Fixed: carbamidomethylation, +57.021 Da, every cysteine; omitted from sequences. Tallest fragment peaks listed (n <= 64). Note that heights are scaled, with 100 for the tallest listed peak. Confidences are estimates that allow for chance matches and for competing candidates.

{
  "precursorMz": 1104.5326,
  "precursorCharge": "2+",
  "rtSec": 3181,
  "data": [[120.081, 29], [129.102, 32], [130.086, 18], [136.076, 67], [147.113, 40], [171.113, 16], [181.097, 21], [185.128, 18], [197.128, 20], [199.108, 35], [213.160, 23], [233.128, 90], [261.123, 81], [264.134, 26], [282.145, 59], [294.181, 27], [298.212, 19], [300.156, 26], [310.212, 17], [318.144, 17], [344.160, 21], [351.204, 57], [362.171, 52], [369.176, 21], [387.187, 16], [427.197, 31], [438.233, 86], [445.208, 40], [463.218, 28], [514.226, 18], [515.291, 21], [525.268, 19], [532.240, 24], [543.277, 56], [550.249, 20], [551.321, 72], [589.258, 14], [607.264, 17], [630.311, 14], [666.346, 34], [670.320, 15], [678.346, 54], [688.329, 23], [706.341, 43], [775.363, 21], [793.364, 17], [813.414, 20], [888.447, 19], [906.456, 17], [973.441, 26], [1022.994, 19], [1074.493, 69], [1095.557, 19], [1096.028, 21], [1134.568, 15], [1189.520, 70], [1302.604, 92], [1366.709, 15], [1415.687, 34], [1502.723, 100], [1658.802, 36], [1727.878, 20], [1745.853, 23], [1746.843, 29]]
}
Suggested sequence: YPTTSGVSILDTCFDLSGFK
Confidence: firm
Not ruled out: none close
PTMs: only the fixed ones
Molecular formula: C99H150N22O33S
Monoisotopic mass: 2207.0456 Da
Intensity explained: 82%
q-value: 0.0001
Stretches of unproven order: G6-V7
Matched peaks: [(120.081, "F immonium"), (129.102, "y1-H2O"), (130.086, "y1-NH3"), (136.076, "Y immonium"), (147.113, "y1"), (171.113, "int. PT-CO"), (181.097, "int. PT-H2O"), (199.108, "int. PT"), (233.128, "a2"), (261.123, "b2"), (282.145, "int. PTT-H2O"), (294.181, "y2"), (300.156, "int. PTT"), (344.160, "b3-H2O"), (351.204, "y3"), (362.171, "b3"), (387.187, "int. PTTS"), (438.233, "y4"), (445.208, "b4-H2O"), (463.218, "b4"), (532.240, "b5-H2O"), (543.277, "int. PTTSGV"), (550.249, "b5"), (551.321, "y5"), (589.258, "b6-H2O"), (666.346, "y6"), (678.346, "a7"), (688.329, "b7-H2O"), (706.341, "b7"), (775.363, "b8-H2O"), (813.414, "y7"), (888.447, "b9-H2O"), (906.456, "b9"), (973.441, "y8"), (1022.994, "y19^2"), (1074.493, "y9"), (1134.568, "b11"), (1189.520, "y10"), (1302.604, "y11"), (1415.687, "y12"), (1502.723, "y13"), (1658.802, "y15"), (1745.853, "y16"), (1746.843, "y16 13C")]

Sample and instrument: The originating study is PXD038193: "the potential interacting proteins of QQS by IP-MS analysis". The material is from Arabidopsis thaliana. Experimental condition: material: anthers; time: flower stage 12-15; genotype: QQS overexpression (35S:QQS-Flag); extract: anti-FLAG immunoprecipitation. Digestion enzyme: trypsin. Instrument used: LTQ. Fragmentation used: HCD.